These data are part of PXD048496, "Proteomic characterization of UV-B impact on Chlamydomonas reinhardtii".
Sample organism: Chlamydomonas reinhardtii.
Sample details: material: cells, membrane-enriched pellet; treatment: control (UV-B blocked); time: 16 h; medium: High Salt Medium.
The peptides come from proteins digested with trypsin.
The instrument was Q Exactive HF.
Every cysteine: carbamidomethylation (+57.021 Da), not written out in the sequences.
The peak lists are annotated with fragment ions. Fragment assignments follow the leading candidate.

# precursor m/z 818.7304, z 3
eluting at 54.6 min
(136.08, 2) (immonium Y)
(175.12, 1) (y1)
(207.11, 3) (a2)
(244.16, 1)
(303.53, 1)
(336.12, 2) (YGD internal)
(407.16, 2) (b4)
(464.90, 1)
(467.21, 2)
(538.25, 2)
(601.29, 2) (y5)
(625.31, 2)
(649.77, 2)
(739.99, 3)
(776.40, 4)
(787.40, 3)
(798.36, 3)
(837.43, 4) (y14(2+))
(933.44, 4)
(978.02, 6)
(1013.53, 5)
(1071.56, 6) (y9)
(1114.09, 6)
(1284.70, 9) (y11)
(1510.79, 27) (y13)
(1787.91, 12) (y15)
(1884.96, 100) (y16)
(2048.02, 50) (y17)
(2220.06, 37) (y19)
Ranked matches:
- AYGDYPNYPEGRPLFLPEAER, very strong, 99%
Modified residues: none | Calculated monoisotopic mass: 2453.1652 Da | Precursor mass error: +1.7 ppm | Share of listed intensity explained: 85% | Bonds covered: 10 of 20 | Taxon: Chlamydomonas reinhardtii | Peptide ends: one end was not made by the enzyme